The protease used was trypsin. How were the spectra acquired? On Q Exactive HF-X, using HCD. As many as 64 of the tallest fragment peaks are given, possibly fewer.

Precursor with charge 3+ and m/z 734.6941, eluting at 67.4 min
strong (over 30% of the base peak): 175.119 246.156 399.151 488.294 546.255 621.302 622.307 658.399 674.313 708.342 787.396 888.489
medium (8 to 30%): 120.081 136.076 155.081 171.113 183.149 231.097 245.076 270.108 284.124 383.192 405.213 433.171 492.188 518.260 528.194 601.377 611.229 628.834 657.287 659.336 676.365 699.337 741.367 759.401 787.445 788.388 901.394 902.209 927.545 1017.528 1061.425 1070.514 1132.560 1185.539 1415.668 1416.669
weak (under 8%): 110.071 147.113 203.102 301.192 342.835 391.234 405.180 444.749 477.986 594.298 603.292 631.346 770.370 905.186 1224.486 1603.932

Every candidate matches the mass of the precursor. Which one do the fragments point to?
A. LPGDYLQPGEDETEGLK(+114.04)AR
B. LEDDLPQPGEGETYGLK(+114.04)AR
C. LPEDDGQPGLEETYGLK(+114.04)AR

Candidate A. Match counts for b and y ions: 19 for A, 6 for B and 6 for C.

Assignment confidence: 0.99
Matched peaks: imm(Y) = 136.076; internal PG = 155.081; internal GL = 171.113; y1 = 175.119; a2 = 183.149; internal ET-CO = 203.102; internal ET = 231.097; internal ED = 245.076; y2 = 246.156; internal PGD = 270.108; internal PGE = 284.124; y4(2+) = 301.192; b4 = 383.192; internal PGED = 399.151; internal YLQ = 405.213; internal PGDY = 433.171; y7(2+) = 444.749; y3 = 488.294; a5 = 518.260; internal PGEDE = 528.194; b5 = 546.255; y4 = 601.377; a6 = 631.346; y5 = 658.399; b6 = 659.336; internal PGDYLQ = 674.313; y12-H2O(2+) = 699.337; y12(2+) = 708.342; a7 = 759.401; b7-NH3 = 770.370; b7 = 787.396; y6 = 787.445; y7 = 888.489; y8 = 1017.528; b10 = 1070.514; y9 = 1132.560; b11 = 1185.539; y12 = 1415.668; y12+i = 1416.669